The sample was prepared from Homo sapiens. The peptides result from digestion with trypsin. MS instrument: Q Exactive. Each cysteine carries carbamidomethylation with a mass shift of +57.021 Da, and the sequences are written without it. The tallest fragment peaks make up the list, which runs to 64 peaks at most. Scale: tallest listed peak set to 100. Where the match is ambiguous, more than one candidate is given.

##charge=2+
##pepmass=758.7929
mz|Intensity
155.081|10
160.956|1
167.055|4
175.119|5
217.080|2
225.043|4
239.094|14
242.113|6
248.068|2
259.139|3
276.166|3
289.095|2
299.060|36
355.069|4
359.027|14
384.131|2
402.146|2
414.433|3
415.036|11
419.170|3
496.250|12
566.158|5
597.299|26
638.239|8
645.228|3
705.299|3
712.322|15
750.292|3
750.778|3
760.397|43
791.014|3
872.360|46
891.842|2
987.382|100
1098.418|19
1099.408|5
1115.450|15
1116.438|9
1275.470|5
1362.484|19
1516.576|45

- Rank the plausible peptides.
  GPSCQDCDTGYTR (firm, 99%)

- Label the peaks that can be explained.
  - 175.119: y1
- 276.166: y2
- 496.250: y4
- 597.299: y5
- 712.322: y6
- 872.360: y7
- 987.382: y8
- 1115.450: y9
- 1275.470: y10
- 638.239: y10²⁺
- 155.081: b2
- 242.113: b3
- 402.146: b4
- 645.228: b6
- 259.139: y2-NH3
- 1098.418: y9-NH3
- 384.131: b4-H2O
- 1516.576: parent
- 217.080: int DT
- 248.068: int SC
- 289.095: int CQ

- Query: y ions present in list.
  y1, y2, y4, y5, y6, y7, y8, y9 and y10.

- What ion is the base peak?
  The ion observed at m/z 987.382 is y8. It represents the last 8 residues (DCDTGYTR), charge 1+.

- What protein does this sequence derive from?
  Basement membrane-specific heparan sulfate proteoglycan core protein (HSPG2, P98160), residues 1134 to 1146.